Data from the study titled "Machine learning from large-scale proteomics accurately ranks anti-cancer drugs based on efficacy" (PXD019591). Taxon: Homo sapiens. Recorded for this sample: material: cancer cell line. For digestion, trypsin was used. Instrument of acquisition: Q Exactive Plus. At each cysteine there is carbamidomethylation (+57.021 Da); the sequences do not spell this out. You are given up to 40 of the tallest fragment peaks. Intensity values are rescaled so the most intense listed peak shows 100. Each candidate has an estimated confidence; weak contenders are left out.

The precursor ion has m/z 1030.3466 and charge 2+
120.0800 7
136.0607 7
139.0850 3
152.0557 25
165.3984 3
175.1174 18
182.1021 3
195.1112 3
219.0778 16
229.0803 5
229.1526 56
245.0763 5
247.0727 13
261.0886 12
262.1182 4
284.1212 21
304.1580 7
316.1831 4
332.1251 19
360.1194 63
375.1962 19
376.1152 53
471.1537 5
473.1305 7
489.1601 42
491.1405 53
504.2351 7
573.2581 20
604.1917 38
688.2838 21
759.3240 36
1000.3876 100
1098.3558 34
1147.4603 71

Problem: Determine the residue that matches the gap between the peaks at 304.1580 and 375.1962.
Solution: With a residue mass of 71.0371, alanine (A) matches the gap of 71.0382.

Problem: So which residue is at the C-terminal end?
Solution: R = arginine.

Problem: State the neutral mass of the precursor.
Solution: Multiplying (m/z − 1.00728) by 2 gives a neutral mass of 2058.679 Da.

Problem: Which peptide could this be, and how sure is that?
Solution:
  [Acetyl]-ADMEDLFGS[Phospho]DADS[Phospho]EAER, almost certain

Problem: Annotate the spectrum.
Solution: b(3) at 360.1194 | DMED internal at 491.1405 | DME internal at 376.1152 | b(4) at 489.1601 | b(5) at 604.1917 | y(7)-H3PO4 at 759.3240 | y(10)-H3PO4 at 1098.3558 | y(6)-H3PO4 at 688.2838 | y(5)-H3PO4 at 573.2581 | a(3) at 332.1251 | y(3) at 375.1962 | y(1) at 175.1174 | DM-CO internal at 219.0778 | DM internal at 247.0727 | ME internal at 261.0886 | y(4) at 504.2351 | imm(F) at 120.0800 | y(2) at 304.1580 | b(4)-H2O at 471.1537 | b(2) at 229.0803 | ED internal at 245.0763

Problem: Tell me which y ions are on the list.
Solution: y1, y2, y3 and y4.